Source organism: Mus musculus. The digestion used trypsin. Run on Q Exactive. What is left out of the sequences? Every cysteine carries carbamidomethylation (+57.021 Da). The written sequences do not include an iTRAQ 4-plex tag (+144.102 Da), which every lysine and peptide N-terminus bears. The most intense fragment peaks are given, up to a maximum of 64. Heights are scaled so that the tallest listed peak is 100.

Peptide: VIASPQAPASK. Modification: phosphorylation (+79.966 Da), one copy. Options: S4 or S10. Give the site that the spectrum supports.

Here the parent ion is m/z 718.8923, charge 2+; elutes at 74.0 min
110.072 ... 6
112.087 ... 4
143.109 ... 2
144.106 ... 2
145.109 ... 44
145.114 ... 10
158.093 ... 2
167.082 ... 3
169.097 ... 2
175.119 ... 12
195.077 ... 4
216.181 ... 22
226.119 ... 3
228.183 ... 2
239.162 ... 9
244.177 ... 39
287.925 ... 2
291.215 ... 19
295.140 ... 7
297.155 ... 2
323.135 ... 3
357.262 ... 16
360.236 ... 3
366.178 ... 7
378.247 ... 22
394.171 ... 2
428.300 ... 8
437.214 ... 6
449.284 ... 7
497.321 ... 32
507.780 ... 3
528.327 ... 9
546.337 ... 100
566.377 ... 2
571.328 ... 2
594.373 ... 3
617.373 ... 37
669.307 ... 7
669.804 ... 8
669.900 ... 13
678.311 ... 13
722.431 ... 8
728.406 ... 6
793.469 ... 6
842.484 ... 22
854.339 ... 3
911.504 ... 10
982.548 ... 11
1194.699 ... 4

A modification at S4 accounts for y2 at 378.247, y4 at 546.337 and y5 at 617.373, whereas one at S10 does not. The site of modification is S4; the peptide is VIAS[Phospho]PQAPASK.

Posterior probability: 0.99
Labelled peaks: 291.215 y1 +K; 378.247 y2 +S; 449.284 y3 +A; 546.337 y4 +P; 617.373 y5 +A; 842.484 y7 +PQ; 244.177 b1 +V; 357.262 b2 +I; 428.300 b3 +A; 360.236 y2-18; 528.327 y4-18; 728.406 y6-17; 911.504 y8-98; 982.548 y9-98; 497.321 b4-98; 594.373 b5-98; 722.431 b6-98; 793.469 b7-98; 216.181 a1; 669.900 prec-98^2; 169.097 int AP; 226.119 int PQ; 297.155 int PQA; 145.109 whole tag